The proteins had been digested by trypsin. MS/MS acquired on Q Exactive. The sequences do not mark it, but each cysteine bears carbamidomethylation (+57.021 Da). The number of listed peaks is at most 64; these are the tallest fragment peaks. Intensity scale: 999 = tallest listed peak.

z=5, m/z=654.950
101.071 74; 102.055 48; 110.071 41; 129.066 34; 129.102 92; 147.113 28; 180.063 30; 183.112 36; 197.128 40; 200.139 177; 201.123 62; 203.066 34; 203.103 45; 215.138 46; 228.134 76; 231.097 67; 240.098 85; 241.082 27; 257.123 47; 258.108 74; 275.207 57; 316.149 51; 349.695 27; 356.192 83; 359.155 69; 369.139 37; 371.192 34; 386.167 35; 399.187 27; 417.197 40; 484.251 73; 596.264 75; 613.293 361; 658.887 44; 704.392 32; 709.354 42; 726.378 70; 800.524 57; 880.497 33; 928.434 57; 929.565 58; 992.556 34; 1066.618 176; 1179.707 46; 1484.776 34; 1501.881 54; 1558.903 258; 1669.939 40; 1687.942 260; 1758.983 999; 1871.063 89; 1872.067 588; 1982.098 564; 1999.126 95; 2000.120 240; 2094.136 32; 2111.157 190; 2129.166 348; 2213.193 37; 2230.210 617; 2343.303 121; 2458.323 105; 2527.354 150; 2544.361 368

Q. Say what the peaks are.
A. 147.113 -> y1+ +K | 275.207 -> y2+ +K | 800.524 -> y6+ | 929.565 -> y7+ +E | 1066.618 -> y8+ +H | 1179.707 -> y9+ +I | 658.887 -> y10++ +H | 1501.881 -> y12+ +GK | 1558.903 -> y13+ +G | 1687.942 -> y14+ +E | 1758.983 -> y15+ +A | 1872.067 -> y16+ +I | 2000.120 -> y17+ +Q | 2129.166 -> y18+ +E | 2230.210 -> y19+ +T | 2343.303 -> y20+ +L | 2458.323 -> y21+ +D | 228.134 -> b2+ +NL | 356.192 -> b3+ +Q | 484.251 -> b4+ +Q | 613.293 -> b5+ +E | 726.378 -> b6+ +I | 928.434 -> b8+ +SD | 129.102 -> y1-H2O+ | 1669.939 -> y14-H2O+ | 1982.098 -> y17-H2O+ | 2111.157 -> y18-H2O+ | 2213.193 -> y19-NH3+ | 2527.354 -> y22-H2O+ | 596.264 -> b5-NH3+ | 709.354 -> b6-NH3+ | 200.139 -> a2+ | 183.112 -> int IS-H2O | 197.128 -> int LT-H2O | 201.123 -> int IS | 203.066 -> int SD | 203.103 -> int TE-CO | 215.138 -> int LT | 231.097 -> int TE | 240.098 -> int QE-H2O | 257.123 -> int QQ | 258.108 -> int QE | 316.149 -> int ISD | 359.155 -> int TEQ | 371.192 -> int QEI | 386.167 -> int QQE | 417.197 -> int SDLT | 101.071 -> imm. Q | 102.055 -> imm. E | 110.071 -> imm. H

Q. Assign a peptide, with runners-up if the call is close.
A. {"NLQQEISDLTEQIAEGGKHIHELEK[Acetyl]IKK": "fairly confident"}

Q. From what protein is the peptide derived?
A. Myosin-4 (Myh4, Q5SX39), residues 1508 to 1535 (shared; other genes: 1).

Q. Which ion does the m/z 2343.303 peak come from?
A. The m/z 2343.303 peak is y20+, meaning the last 20 residues (LTEQIAEGGKHIHELEKIKK), charge 1+.